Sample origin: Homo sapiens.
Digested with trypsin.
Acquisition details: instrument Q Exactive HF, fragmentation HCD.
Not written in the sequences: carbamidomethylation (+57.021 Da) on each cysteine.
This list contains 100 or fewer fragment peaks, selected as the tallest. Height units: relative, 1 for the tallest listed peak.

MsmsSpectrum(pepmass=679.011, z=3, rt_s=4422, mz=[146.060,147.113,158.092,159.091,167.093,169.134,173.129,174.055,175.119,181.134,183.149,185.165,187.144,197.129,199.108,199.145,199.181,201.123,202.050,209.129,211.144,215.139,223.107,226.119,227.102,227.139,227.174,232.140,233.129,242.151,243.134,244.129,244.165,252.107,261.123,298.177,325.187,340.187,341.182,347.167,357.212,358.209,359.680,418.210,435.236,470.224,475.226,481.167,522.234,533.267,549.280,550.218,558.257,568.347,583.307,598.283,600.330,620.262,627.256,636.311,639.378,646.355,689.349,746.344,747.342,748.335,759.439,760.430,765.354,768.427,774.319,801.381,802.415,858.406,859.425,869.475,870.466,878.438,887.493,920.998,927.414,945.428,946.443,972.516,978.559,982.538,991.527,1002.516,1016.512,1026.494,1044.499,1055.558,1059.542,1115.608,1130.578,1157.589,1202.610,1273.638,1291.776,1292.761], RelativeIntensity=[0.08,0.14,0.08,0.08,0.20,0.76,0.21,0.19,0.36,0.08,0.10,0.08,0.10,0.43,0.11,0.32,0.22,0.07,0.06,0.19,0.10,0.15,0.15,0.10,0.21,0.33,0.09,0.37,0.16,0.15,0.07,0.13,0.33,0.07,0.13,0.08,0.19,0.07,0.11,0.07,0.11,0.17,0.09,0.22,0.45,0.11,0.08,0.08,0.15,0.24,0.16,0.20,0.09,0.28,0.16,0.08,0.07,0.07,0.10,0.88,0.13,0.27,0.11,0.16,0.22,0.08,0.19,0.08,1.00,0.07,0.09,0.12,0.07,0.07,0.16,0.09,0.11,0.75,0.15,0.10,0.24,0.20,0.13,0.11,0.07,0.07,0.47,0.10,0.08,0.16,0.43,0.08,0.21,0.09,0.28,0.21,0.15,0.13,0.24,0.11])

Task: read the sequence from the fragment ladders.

For the precursor at m/z 679.011 in charge state 3+, the neutral mass is 2034.011 Da.

y series, read from the C-terminus, beginning at water plus a proton (19.018):
y1 175.119: +156.101 = R
y3 435.236: +260.117 = a gap consistent with L/I + M(+15.99), or P + Y
y4 549.280: +114.044 = N
y5 636.311: +87.031 = S
y6 765.354: +129.043 = E
y7 878.438: +113.084 = L/I
y8 991.527: +113.089 = L/I
Delta (MH+ - last y): 1043.49 = an unresolved gap

b ions in order from the N-terminus, measured from a proton (1.007):
b2 244.129: +243.122 = a gap consistent with D + K, or R + S
b3 341.182: +97.053 = P
b4 470.224: +129.042 = E
b5 583.307: +113.083 = L/I
b? 801.381: +218.074 = a gap consistent with A + M(+15.99), or M + S
b? 858.406: +57.025 = G
b? 945.428: +87.022 = S
b? 1044.499: +99.071 = V
b? 1157.589: +113.090 = L/I

These singly charged ions give only part of the sequence: {243.122}PEL{218.074}GSVLLESN{260.117}R. L is written for L/I.

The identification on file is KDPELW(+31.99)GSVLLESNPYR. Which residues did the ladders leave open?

The gap of 243.122 is KD, calculated 243.122.
The gap of 218.074 is W(+31.99), calculated 218.069.
The gap of 260.117 is PY, calculated 260.116.
Peptide mass: 2034.006 Da (calculated).

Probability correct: 90%
Annotated peaks: 158.092 is y1-17; 159.091 is Imm-W; 175.119 is y1; 226.119 is b2-18; 227.102 is b2-17; 244.129 is b2; 340.187 is int. PEL; 341.182 is b3; 357.212 is int. GSVL; 418.210 is y3-17; 435.236 is y3; 470.224 is b4; 549.280 is y4; 558.257 is int. PELW(+31.99); 583.307 is b5; 636.311 is y5; 747.342 is y6-18; 748.335 is y6-17; 765.354 is y6; 801.381 is b6; 858.406 is b7; 878.438 is y7; 927.414 is b8-18; 945.428 is b8; 991.527 is y8; 1016.512 is a9; 1026.494 is b9-18; 1044.499 is b9; 1157.589 is b10